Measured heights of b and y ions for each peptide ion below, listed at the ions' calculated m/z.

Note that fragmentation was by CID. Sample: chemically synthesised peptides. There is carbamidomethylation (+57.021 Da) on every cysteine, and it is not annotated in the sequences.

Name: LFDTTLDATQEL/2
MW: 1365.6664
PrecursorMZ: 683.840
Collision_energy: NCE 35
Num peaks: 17
261.145 16 y(2)
376.187 18 b(3)
389.203 41 y(3)
477.234 21 b(4)
490.251 86 y(4)
561.288 82 y(5)
578.282 34 b(5)
676.315 21 y(6)
691.366 100 b(6)
789.399 36 y(7)
806.393 99 b(7)
877.430 97 b(8)
890.447 26 y(8)
978.478 66 b(9)
991.494 21 y(9)
1106.536 52 b(10)
1235.579 44 b(11)

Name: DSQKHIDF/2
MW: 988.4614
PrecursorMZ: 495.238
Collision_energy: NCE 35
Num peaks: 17
166.086 5 y(1)
203.066 1 b(2)
281.113 20 y(2)
298.643 2 b(5)²⁺
330.179 2 y(5)²⁺
331.125 3 b(3)
355.185 13 b(6)²⁺
394.197 8 y(3)
412.698 100 b(7)²⁺
437.725 30 y(7)²⁺
459.220 5 b(4)
531.256 5 y(4)
596.279 5 b(5)
659.351 10 y(5)
709.363 31 b(6)
787.410 3 y(6)
824.390 4 b(7)

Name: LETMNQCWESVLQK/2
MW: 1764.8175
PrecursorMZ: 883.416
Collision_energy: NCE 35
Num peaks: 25
275.171 5 y(2)
344.182 8 b(3)
388.255 42 y(3)
475.222 4 b(4)
487.324 12 y(4)
574.356 50 y(5)
589.265 8 b(5)
646.309 18 y(10)²⁺
703.398 43 y(6)
711.829 10 y(11)²⁺
717.324 11 b(6)
762.353 100 y(12)²⁺
826.874 4 y(13)²⁺
889.478 25 y(7)
1049.508 83 y(8)
1063.434 13 b(8)
1177.567 43 y(9)
1192.476 18 b(9)
1279.508 5 b(10)
1291.610 62 y(10)
1378.577 22 b(11)
1422.650 12 y(11)
1491.661 13 b(12)
1523.698 12 y(12)
1619.719 13 b(13)